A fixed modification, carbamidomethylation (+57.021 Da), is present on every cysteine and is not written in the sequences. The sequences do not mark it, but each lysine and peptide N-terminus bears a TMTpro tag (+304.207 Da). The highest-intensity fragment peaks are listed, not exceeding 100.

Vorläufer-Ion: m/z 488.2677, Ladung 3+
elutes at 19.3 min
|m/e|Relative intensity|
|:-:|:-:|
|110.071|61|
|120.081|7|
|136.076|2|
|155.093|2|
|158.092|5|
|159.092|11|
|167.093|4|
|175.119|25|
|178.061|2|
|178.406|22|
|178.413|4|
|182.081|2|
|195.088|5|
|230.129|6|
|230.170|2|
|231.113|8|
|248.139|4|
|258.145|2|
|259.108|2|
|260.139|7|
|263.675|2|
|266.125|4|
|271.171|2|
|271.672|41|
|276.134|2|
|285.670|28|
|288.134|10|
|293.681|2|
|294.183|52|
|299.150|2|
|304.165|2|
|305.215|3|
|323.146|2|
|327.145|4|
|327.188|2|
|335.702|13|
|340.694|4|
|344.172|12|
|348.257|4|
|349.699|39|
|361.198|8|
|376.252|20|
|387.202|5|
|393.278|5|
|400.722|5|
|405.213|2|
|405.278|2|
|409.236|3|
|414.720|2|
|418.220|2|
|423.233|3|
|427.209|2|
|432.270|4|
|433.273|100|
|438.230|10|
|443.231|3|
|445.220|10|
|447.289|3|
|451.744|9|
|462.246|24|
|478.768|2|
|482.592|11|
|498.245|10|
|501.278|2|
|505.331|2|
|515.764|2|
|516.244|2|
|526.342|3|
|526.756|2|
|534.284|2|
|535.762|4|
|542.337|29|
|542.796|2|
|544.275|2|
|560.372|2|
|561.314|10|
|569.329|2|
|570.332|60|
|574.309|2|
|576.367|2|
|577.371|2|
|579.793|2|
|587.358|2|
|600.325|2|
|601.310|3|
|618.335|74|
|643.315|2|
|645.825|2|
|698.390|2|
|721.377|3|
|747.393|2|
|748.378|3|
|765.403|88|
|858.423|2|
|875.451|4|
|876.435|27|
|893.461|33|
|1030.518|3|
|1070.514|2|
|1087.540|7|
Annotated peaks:
433.273  b2
765.403  y6
618.335  y5
110.071  imm H
570.332  b3
349.699  b4²⁺
893.461  y7
542.337  a3
285.670  b3²⁺
876.435  y7-NH3
175.119  y1
462.246  y3
376.252  b1
344.172  y2-NH3
482.592  precursor-NH3³⁺
159.092  imm W
438.230  y7-H2O²⁺
445.220  y3-NH3
288.134  TW internal
561.314  y4
451.744  b6²⁺
361.198  y2
260.139  TW-CO internal
120.081  imm F
1087.540  y9
195.088  GH internal
158.092  y1-NH3
387.202  VTW internal
266.125  HQ internal
875.451  y7-H2O
248.139  QF-CO internal
167.093  GH-CO internal
535.762  y9-NH3²⁺
348.257  a1
340.694  b4-H2O²⁺
748.378  y6-NH3
423.233  b5²⁺
443.231  b6-NH3²⁺
1030.518  y8
601.310  y5-NH3
305.215  tag ion
405.278  a2
258.145  GVT internal
544.275  y9²⁺
698.390  b4
1070.514  y9-NH3
542.796  b8-H2O²⁺
276.134  QF internal
323.146  GHQ internal
304.165  FGV internal
747.393  y6-H2O
405.213  FGVT internal
515.764  y8²⁺
600.325  y5-H2O
414.720  b5-NH3²⁺
501.278  b7²⁺
Interpretation: AGHQFGVTWR
Confidence: 0.99
Alternative assignments: none close
PTMs: only the fixed ones | Chemical formula: C61[13C]7H100N18[15N]2O16 | Share of listed intensity explained: 77% | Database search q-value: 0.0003 | Order taken from the database: none

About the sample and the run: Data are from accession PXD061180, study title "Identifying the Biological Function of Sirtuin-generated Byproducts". The sample was taken from Homo sapiens. The sample: strain: HCT116; material: cell lysate; extract: soluble fraction after 48-58 °C heat gradient; multiplexed treatments: water control, O-acetyl-ADP-ribose, ADP-ribose, nicotinamide, NAD, AMP (1 mM each). Proteolysis was carried out with trypsin. Fragment spectra were generated by HCD and measured on Orbitrap Fusion Lumos.